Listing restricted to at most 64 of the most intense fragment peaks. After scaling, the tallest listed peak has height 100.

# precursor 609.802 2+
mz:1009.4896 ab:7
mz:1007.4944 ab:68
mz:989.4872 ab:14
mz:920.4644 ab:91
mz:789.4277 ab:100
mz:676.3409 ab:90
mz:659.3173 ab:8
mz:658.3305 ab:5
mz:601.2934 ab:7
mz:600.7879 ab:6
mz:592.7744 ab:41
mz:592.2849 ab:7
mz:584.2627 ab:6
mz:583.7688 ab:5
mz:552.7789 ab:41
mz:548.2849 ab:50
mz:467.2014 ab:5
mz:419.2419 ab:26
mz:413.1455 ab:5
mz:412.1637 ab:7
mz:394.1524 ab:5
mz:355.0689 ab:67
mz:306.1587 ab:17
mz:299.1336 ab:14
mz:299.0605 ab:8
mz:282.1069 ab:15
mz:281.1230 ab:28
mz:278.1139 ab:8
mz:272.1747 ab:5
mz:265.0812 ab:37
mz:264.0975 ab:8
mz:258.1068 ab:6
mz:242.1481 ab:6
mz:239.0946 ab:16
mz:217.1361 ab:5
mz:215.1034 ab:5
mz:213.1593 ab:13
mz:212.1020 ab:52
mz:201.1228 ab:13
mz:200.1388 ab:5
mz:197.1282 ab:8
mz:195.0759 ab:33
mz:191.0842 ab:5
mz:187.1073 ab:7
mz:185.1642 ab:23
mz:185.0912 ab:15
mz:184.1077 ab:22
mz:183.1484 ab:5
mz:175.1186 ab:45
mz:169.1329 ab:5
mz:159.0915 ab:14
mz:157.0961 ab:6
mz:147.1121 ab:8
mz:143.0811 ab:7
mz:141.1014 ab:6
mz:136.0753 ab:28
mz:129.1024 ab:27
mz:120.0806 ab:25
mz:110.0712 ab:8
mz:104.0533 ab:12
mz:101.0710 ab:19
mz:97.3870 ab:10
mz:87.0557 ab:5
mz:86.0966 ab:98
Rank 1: NPSMLQELMR
Chance of being right: 0.99
Mods: none
Molecular formula: C50H87N15O16S2
Calculated monoisotopic mass: 1217.5897 Da
Bond coverage: 9 of 9
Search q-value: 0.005
Observed mass: 1217.589 Da
Residues whose order the peaks leave open: none
Explained peaks: 86.0966 = imm(L/I), 87.0557 = a1, 101.0710 = imm(Q), 104.0533 = imm(M), 157.0961 = internal-PS-CO, 175.1186 = y1, 184.1077 = a2, 185.0912 = internal-PS, 195.0759 = b2-NH3, 212.1020 = b2, 242.1481 = internal-LQ, 258.1068 = internal-QE, 281.1230 = b3-H2O, 282.1069 = b3-NH3, 299.1336 = b3, 306.1587 = y2, 412.1637 = b4-H2O, 413.1455 = b4-NH3, 419.2419 = y3, 548.2849 = y4, 552.7789 = y9^2, 600.7879 = prec-H2O^2, 601.2934 = prec-NH3^2, 658.3305 = y5-H2O, 659.3173 = y5-NH3, 676.3409 = y5, 789.4277 = y6, 920.4644 = y7, 989.4872 = y8-H2O, 1007.4944 = y8

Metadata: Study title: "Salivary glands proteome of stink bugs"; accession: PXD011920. Sample details: material: salivary glands (mature females); extract: soluble protein, trypsin digest. The proteins had been digested by trypsin. Analysis was carried out on Q Exactive Plus.